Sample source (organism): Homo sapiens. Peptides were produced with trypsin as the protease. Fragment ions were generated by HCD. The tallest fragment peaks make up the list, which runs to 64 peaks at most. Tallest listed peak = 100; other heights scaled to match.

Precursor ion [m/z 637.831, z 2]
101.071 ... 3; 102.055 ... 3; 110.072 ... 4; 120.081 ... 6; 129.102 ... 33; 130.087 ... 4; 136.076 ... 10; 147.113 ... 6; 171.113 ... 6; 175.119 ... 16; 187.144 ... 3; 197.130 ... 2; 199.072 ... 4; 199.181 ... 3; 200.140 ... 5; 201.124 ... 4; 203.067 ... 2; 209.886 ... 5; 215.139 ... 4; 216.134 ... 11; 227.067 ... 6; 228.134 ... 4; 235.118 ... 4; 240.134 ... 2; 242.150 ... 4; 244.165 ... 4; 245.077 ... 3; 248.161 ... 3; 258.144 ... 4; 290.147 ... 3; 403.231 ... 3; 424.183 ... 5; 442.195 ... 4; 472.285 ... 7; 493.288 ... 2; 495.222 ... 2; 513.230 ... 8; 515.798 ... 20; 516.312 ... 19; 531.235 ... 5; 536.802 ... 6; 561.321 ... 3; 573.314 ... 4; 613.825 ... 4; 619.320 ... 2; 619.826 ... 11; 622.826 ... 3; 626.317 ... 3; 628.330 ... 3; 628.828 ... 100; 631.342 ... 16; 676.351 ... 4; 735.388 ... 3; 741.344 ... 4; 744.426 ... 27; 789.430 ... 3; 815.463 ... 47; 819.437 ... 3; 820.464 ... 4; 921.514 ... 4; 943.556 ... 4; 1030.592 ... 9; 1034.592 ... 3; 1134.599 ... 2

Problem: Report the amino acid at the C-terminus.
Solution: Arginine, symbol R.

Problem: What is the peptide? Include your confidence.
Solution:
#1 [Acetyl]-SDSKALDLLDR	near certain, 99%

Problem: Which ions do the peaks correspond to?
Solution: y1 +R 175.119 | y2 +D 290.147 | y3 +L 403.231 | y4 +L 516.312 | y5 +D 631.342 | y6 +L 744.426 | y7 +A 815.463 | y8 +K 943.556 | y8++ 472.285 | y9 +S 1030.592 | y9++ 515.798 | y10++ +D 573.314 | b2 +[Acetyl]-SD 245.077 | b5 +SKA 531.235 | b2-H2O 227.067 | b4-H2O 442.195 | b5-H2O 513.230 | b6-H2O 626.317 | b7-H2O 741.344 | a1 102.055 | prec-H2O++ 628.828 | internal-KA 200.140 | internal-DS 203.067 | internal-SK 216.134

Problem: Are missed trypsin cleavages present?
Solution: 1 altogether: after K4.

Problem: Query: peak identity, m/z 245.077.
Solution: m/z 245.077 = b2; the first 2 residues (SD), charge 1+.

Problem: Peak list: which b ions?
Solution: b2 and b5.

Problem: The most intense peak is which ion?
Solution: That peak, m/z 628.828, is prec-H2O++: the whole peptide after loss of water.